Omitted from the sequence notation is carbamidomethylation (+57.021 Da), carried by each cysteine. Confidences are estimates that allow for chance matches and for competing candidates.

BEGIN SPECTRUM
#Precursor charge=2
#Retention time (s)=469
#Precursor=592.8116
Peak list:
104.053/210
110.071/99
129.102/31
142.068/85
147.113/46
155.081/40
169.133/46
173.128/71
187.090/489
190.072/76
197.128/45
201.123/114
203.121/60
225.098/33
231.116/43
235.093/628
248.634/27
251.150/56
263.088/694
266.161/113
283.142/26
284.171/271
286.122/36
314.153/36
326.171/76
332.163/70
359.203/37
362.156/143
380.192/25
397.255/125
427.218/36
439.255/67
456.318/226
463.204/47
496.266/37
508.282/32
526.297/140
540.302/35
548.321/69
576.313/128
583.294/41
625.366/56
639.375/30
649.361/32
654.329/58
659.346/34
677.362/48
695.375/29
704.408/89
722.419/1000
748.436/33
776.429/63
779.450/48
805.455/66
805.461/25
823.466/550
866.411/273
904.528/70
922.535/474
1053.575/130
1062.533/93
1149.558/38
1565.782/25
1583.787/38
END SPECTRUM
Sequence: MMVTPVELHK
Reliability: very high
Formula: C52H89N13O14S2
Theoretical neutral mass: 1183.6093 Da
Precursor error: -0.6 ppm
Matched intensity: 74%
Bond coverage: 9 of 9
Precursor neutral mass: 1183.609 Da
Labelled peaks: 147.11 -> y1; 284.17 -> y2; 397.26 -> y3; 526.30 -> y4; 625.37 -> y5; 722.42 -> y6; 823.47 -> y7; 922.54 -> y8; 1053.58 -> y9; 263.09 -> b2; 362.16 -> b3; 463.20 -> b4; 129.10 -> y1-H2O; 266.16 -> y2-H2O; 508.28 -> y4-H2O; 704.41 -> y6-H2O; 805.46 -> y7-H2O; 904.53 -> y8-H2O; 235.09 -> a2; 169.13 -> PV-CO internal; 173.13 -> VT-CO internal; 197.13 -> PV internal; 201.12 -> VT internal; 203.12 -> MV-CO internal; 231.12 -> MV internal; 251.15 -> LH internal; 314.15 -> MVT-H2O internal; 326.17 -> PVE internal; 332.16 -> MVT internal; 380.19 -> ELH internal; 427.22 -> TPVE internal; 439.26 -> PVEL internal; 576.31 -> PVELH internal; 104.05 -> imm. M; 110.07 -> imm. H

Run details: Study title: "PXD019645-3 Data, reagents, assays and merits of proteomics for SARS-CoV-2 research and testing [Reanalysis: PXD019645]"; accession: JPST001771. Sample conditions: material: cells. For digestion, trypsin was used. Acquired on Orbitrap Fusion Lumos.